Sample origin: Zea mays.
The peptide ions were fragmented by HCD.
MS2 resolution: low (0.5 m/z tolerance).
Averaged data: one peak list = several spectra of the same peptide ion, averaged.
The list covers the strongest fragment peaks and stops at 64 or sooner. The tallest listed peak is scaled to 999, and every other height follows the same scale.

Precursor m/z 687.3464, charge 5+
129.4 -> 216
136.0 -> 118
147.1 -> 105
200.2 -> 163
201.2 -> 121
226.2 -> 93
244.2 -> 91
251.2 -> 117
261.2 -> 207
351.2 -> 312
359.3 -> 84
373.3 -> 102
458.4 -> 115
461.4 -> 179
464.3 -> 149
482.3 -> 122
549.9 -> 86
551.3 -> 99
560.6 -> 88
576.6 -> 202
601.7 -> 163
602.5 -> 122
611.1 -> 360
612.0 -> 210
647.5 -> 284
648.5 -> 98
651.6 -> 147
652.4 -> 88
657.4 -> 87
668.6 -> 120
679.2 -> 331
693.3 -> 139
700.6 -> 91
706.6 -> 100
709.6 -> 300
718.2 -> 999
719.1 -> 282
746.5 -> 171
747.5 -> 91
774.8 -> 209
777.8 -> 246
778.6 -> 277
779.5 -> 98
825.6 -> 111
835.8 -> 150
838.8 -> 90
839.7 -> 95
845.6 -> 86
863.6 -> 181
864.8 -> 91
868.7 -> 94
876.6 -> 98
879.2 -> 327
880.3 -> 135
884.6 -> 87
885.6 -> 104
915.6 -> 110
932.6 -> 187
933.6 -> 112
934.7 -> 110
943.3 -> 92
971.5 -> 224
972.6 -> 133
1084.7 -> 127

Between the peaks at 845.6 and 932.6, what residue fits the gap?
That is a gap of 87.0, so it matches serine (S) (residue mass 87.0).

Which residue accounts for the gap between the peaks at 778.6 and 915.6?
Peak-to-peak difference 137.0; matches histidine (H), residue mass 137.1.

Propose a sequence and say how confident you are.
1. VNHLSGAVHFGTVDIESDGLSDHLSVVADSLNK - 0.99

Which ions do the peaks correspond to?
147.1 y1; 261.2 y2; 461.4 y4; 647.5 y6; 746.5 y7; 845.6 y8; 932.6 y9; 835.8 y16^2+; 879.2 y17^2+; 351.2 b3; 464.3 b4; 551.3 b5; 778.6 b8; 915.6 b9; 458.4 b9^2+; 560.6 b11^2+; 611.1 b12^2+; 718.2 b14^2+; 774.8 b15^2+; 244.2 y2-NH3; 648.5 y6 M+1; 747.5 y7 M+1; 779.5 b8 M+1; 933.6 y9 M+1

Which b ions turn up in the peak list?
b3, b4, b5, b8, b9, b11, b12, b14 and b15.

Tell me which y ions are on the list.
y1, y2, y4, y6, y7, y8, y9, y16 and y17.

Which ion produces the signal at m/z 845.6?
m/z 845.6 represents y8, namely the last 8 residues (VVADSLNK), charge 1+.

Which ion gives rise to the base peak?
The signal at m/z 718.2 is annotated b14^2+: the first 14 residues (VNHLSGAVHFGTVD), charge 2+.